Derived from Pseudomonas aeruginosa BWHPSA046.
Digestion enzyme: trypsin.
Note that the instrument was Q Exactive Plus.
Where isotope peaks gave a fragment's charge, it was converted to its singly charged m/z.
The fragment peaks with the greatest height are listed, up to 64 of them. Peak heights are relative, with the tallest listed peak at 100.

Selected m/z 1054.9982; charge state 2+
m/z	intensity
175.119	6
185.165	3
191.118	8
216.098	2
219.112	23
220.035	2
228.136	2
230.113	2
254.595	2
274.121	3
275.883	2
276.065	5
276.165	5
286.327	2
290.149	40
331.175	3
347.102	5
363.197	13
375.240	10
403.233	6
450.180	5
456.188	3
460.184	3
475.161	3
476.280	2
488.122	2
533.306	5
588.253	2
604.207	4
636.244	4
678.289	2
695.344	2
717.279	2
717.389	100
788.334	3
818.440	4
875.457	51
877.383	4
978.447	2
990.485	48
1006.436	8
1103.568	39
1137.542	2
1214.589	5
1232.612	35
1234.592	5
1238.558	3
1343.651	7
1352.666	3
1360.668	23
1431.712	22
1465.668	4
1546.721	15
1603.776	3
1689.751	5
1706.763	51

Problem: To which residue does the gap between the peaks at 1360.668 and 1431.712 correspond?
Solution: Spacing 71.044 -> alanine (A), residue mass 71.037.

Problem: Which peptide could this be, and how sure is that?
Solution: AFAIC[Carbamidomethyl]DAQELDGTPSGLSTR
Reliability: secure
Next best: none

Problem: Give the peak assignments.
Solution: 175.12 y(1), 276.17 y(2), 363.20 y(3), 476.28 y(4), 533.31 y(5), 717.39 y(7), 818.44 y(8), 875.46 y(9), 990.49 y(10), 1103.57 y(11), 1232.61 y(12), 1360.67 y(13), 1431.71 y(14), 1546.72 y(15), 1706.76 y(16), 219.11 b(2), 290.15 b(3), 403.23 b(4), 678.29 b(6), 877.38 b(8), 1006.44 b(9), 1214.59 y(12)-H2O, 1343.65 y(13)-NH3, 1689.75 y(16)-NH3, 191.12 a(2), 375.24 a(4), 274.12 IC[Carbamidomethyl] internal, 276.07 C[Carbamidomethyl]D internal, 347.10 C[Carbamidomethyl]DA internal, 460.18 AIC[Carbamidomethyl]D internal, 475.16 C[Carbamidomethyl]DAQ internal